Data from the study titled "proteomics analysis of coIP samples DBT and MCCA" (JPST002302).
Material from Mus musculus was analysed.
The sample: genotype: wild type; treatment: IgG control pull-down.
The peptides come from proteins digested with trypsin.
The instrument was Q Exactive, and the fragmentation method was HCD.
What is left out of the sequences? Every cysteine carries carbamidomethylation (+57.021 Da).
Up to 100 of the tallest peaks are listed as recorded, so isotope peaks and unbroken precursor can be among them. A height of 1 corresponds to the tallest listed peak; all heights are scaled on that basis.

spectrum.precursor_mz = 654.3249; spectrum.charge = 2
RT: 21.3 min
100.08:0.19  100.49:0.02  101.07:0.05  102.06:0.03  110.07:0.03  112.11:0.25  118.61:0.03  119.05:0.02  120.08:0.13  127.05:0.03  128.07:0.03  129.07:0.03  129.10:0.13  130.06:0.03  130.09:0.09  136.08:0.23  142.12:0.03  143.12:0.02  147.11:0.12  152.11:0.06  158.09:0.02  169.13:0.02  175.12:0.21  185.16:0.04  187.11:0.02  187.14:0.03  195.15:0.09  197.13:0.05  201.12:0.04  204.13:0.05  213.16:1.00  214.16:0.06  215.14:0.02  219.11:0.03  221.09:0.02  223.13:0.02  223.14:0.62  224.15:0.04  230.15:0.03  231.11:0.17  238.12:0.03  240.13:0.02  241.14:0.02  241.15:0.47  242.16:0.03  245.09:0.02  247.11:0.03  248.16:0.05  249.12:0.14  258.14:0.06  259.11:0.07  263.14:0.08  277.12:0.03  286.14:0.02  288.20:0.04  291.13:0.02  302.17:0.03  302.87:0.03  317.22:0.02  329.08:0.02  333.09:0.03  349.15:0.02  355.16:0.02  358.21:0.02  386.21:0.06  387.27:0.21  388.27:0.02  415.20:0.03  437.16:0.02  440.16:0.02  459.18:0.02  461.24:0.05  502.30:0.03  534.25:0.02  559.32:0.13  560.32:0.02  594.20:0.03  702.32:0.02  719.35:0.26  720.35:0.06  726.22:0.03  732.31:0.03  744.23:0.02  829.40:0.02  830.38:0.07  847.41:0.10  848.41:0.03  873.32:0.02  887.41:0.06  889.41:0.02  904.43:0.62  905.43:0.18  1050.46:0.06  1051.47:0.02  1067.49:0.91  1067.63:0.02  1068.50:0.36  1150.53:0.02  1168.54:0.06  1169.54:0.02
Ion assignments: 175.12 is y1 +R, 288.20 is y2 +L, 387.27 is y3 +V, 502.30 is y4 +D, 559.32 is y5 +G, 719.35 is y6 +C, 847.41 is y7 +Q, 904.43 is y8 +G, 1067.49 is y9 +Y, 534.25 is y9 2+, 1168.54 is y10 +T, 241.15 is b2 +(+26)-IT, 461.24 is b4 +YG, 158.09 is y1-NH3, 702.32 is y6-NH3, 829.40 is y7-H2O, 830.38 is y7-NH3, 415.20 is y7-H2O 2+, 887.41 is y8-NH3, 1050.46 is y9-NH3, 1150.53 is y10-H2O, 223.14 is b2-H2O, 386.21 is b3-H2O, 112.11 is a1, 213.16 is a2, 221.09 is internal-YG, 333.09 is internal-CGD, 349.15 is internal-YGQ, 101.07 is Q immonium, 136.08 is Y immonium, 214.16 is a2 13C, 224.15 is b2-H2O 13C, 242.16 is b2 13C, 388.27 is y3 13C, 560.32 is y5 13C, 720.35 is y6 13C, 848.41 is y7 13C, 905.43 is y8 13C, 1051.47 is y9-NH3 13C, 1068.50 is y9 13C, 1169.54 is y10 13C
Candidate peptides:
  (+26)-ITYGQCGDVLR | probable
Theoretical neutral mass: 1306.6340 Da
Residues whose order the peaks leave open: none